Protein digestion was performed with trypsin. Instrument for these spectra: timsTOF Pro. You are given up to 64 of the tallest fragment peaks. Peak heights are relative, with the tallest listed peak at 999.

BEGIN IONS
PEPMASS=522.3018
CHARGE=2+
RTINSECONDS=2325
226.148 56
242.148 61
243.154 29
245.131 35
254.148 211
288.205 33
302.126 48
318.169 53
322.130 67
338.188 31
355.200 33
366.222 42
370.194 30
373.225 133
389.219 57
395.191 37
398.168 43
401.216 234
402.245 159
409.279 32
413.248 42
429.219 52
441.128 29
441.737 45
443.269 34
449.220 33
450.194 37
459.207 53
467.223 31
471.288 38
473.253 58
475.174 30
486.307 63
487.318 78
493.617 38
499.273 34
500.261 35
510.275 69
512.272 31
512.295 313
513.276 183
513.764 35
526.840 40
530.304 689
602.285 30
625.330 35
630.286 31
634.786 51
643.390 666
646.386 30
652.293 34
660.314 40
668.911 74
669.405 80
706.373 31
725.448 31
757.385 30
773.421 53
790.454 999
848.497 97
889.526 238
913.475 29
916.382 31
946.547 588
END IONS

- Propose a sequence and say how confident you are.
  #1 PGVFIQLGGR (99%)

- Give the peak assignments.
  y4 = 402.245; y5 = 530.304; y6 = 643.390; y7 = 790.454; y8 = 889.526; y9 = 946.547; b3 = 254.148; b4 = 401.216; y5-NH3 = 513.276; y7-NH3 = 773.421; b6-NH3 = 625.330; a4 = 373.225; int IQ = 242.148; int FIQ = 389.219

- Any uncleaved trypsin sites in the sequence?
  None were missed.